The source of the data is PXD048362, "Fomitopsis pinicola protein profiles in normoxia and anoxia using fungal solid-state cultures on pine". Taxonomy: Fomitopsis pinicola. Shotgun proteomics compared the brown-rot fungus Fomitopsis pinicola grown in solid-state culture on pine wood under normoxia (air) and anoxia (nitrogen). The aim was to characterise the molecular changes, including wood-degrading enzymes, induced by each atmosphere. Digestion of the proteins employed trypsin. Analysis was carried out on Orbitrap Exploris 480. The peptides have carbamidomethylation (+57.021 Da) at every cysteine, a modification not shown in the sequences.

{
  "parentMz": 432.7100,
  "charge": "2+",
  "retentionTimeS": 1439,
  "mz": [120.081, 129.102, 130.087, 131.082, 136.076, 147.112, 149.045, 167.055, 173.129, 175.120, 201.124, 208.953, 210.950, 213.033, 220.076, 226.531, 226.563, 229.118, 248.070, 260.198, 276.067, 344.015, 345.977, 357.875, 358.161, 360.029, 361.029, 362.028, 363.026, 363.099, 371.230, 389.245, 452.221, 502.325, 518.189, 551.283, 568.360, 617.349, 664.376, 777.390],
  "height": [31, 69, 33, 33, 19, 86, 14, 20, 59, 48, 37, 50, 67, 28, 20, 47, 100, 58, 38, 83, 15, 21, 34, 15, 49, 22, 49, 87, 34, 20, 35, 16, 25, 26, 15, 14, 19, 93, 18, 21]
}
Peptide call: SCDIELK
Match confidence: very strong, 99%
Next best: none in contention
Chemical formula: C35H61N9O14S
Monoisotopic mass: 863.4059 Da
Cleavages seen: 6 of 6
Precursor neutral mass: 863.405 Da
Peak assignments:
147.112 → y1
260.198 → y2
389.245 → y3
502.325 → y4
617.349 → y5
777.390 → y6
248.070 → b2
363.099 → b3
129.102 → y1-H2O
130.087 → y1-NH3
371.230 → y3-H2O
220.076 → a2
358.161 → internal-DIE